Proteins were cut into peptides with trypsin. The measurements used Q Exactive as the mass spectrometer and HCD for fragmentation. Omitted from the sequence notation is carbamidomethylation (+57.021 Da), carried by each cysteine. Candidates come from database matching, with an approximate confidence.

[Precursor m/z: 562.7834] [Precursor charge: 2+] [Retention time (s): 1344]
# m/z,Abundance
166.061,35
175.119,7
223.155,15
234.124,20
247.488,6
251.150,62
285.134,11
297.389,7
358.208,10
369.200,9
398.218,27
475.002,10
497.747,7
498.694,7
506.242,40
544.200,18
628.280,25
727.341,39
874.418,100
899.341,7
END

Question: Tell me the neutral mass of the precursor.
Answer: Subtract 1.00728 from the m/z and multiply the result by 2: 1123.552 Da.

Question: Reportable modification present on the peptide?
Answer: No, there is none to report.

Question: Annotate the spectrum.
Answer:
mz,ion
175.12,y1 +R
369.20,y3 +GH
628.28,y6 +GSD
727.34,y7 +V
874.42,y8 +F
506.24,y9++ +H
251.15,b2 +IH
398.22,b3 +F
223.16,a2
285.13,int HF

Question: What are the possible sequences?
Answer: IHFVGSDGHR, 99%